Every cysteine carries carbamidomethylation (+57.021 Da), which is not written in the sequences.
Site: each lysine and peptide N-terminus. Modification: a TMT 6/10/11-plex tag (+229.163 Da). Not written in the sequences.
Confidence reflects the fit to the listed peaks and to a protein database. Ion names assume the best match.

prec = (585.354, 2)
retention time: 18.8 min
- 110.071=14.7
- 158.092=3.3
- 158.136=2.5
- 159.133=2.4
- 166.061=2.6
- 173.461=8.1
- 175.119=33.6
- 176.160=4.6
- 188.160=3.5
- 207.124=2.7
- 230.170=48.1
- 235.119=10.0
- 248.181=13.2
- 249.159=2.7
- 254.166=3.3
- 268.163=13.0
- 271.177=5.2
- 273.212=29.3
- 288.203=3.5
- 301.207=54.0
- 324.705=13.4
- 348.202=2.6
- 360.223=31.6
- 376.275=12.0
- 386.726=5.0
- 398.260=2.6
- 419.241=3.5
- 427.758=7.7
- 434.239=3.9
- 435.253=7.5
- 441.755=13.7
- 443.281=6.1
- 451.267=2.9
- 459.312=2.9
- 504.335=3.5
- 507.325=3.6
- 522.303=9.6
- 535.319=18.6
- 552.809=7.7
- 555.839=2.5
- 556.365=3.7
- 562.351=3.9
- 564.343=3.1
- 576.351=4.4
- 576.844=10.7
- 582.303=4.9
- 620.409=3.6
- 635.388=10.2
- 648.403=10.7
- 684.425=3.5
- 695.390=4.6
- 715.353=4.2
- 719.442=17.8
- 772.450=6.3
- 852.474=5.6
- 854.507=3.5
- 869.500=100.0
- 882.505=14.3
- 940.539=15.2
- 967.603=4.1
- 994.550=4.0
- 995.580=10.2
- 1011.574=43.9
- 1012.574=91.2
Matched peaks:
869.500: y7
301.207: b1
230.170: intact tag
175.119: y1
360.223: b5(2+)
273.212: a1
535.319: b3
719.442: b5
110.071: immonium H
882.505: b6
441.755: b6(2+)
324.705: b4(2+)
648.403: b4
576.844: parent-NH3(2+)
995.580: b7
635.388: y5
235.119: internal-PH
522.303: y4
435.253: y7(2+)
772.450: y6
852.474: y7-NH3
271.177: y2-NH3
386.726: y6(2+)
582.303: internal-PHLAY
695.390: internal-PHLAYL
576.351: parent-H2O(2+)
434.239: y3-NH3
507.325: a3
620.409: a4
288.203: y2
854.507: a6
419.241: internal-PHLA
158.092: y1-NH3
451.267: y3
207.124: internal-PH-CO
398.260: b2
348.202: internal-PHL
Candidate sequences:
* APHLAYLR 0.99
Modifications: only the fixed ones
Elemental formula: C52[13C]4H89N14[15N]O12
Calculated mass: 1168.6920 Da
Protein: Acetyl-CoA acetyltransferase, cytosolic (ACAT2, Q9BWD1)
Organism: Homo sapiens

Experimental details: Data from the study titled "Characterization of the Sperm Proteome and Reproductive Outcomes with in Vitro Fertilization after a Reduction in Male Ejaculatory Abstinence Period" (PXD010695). The analysed material came from Homo sapiens. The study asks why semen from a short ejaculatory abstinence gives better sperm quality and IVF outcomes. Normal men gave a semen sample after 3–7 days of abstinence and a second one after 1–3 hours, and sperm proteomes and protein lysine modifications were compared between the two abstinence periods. Sample conditions: material: sperm from semen; clinical group: normal. Cleaved with trypsin. Acquisition details: instrument Orbitrap Fusion, fragmentation HCD.